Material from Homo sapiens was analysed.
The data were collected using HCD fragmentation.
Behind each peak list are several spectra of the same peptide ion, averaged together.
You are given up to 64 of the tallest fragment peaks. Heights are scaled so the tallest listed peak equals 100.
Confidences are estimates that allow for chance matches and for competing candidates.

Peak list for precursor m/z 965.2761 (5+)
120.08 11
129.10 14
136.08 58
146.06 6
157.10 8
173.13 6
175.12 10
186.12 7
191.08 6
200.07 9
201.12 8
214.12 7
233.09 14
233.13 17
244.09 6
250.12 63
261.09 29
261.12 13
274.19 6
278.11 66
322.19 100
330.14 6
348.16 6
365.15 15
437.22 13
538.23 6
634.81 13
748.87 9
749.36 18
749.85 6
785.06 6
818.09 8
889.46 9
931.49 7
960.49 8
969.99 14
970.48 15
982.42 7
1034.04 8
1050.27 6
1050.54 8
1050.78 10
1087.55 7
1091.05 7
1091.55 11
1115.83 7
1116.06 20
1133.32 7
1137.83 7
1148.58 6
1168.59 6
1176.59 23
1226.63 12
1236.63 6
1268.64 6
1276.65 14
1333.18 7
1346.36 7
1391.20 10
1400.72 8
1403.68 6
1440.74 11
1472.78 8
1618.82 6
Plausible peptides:
#1 NYSPYYNTIDDLKDQIVDLTVGNNKTLLDIDNTRMTLDDFR, highly likely, 90%
Modifications: none
Chemical formula: C210H329N55O73S
Matched intensity: 69%
Bond coverage: 14 of 40
Taxon: Homo sapiens
Order taken from the database: N1-Y2, P4-I16, V17-D18, T20-V21, G22-N23, T26-D29, I30-D31, N32-D38
Interpreted peaks: 175.12 is y1; 322.19 is y2; 437.22 is y3; 634.81 is y10++; 748.87 is y12++; 969.99 is y16++; 1034.04 is y17++; 1091.05 is y18++; 1176.59 is y20++; 1276.65 is y22++; 1333.18 is y23++; 960.49 is y25+++; 278.11 is b2; 365.15 is b3; 261.09 is b2-NH3; 250.12 is a2; 129.10 is internal-VG-CO; 157.10 is internal-VG; 173.13 is internal-TV-CO; 201.12 is internal-TV; 233.09 is internal-MT; 233.13 is internal-PY-CO; 244.09 is internal-DQ; 261.12 is internal-PY; 330.14 is internal-YSP-H2O; 348.16 is internal-YSP; 538.23 is internal-PYYN; 120.08 is immonium F; 136.08 is immonium Y; 970.48 is y16++ 13C; 1091.55 is y18++ 13C